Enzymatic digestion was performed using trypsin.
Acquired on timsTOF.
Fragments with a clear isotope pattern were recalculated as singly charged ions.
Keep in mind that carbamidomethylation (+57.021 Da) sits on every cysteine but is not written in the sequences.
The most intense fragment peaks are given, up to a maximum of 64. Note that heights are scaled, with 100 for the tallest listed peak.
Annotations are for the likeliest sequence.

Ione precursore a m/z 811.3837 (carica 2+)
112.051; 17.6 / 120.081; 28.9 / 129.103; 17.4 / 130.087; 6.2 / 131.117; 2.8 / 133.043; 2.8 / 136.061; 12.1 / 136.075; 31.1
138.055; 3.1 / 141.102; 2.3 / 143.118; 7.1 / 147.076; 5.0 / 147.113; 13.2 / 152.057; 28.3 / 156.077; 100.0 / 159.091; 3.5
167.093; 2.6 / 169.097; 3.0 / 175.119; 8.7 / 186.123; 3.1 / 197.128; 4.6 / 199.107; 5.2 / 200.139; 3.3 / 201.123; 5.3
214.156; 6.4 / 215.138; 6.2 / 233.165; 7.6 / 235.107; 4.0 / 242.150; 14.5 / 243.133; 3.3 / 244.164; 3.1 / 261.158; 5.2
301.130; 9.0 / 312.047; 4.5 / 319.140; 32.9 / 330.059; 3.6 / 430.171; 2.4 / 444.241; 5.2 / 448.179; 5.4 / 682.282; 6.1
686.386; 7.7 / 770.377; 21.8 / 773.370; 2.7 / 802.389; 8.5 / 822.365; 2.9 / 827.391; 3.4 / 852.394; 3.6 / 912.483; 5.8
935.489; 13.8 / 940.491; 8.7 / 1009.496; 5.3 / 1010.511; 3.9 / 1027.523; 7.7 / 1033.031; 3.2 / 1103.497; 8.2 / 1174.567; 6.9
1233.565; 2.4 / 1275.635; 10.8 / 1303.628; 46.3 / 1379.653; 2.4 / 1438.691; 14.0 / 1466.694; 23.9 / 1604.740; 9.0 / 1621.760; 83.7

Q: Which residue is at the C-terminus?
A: The residue is histidine (H).

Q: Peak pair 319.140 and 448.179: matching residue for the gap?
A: A difference of 129.039 is observed; it matches glutamate (E), residue mass 129.043.

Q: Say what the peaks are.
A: 120.081 -> F immonium; 136.075 -> Y immonium; 156.077 -> y1; 201.123 -> int(IS); 214.156 -> int(LQ-CO); 235.107 -> int(SF); 242.150 -> int(LQ); 301.130 -> y2-H2O; 319.140 -> y2; 430.171 -> y3-H2O; 448.179 -> y3; 682.282 -> y5; 770.377 -> b6; 802.389 -> precursor-H2O 2+; 827.391 -> b7; 852.394 -> y7; 940.491 -> b8; 1009.496 -> b9-H2O; 1027.523 -> b9; 1174.567 -> b10; 1275.635 -> a11; 1303.628 -> b11; 1438.691 -> a12; 1466.694 -> b12; 1621.760 -> precursor

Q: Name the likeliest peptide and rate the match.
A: RLQQEDGISFEYH - 0.99

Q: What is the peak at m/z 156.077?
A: It is y1 at m/z 156.077: the last residue (H), charge 1+.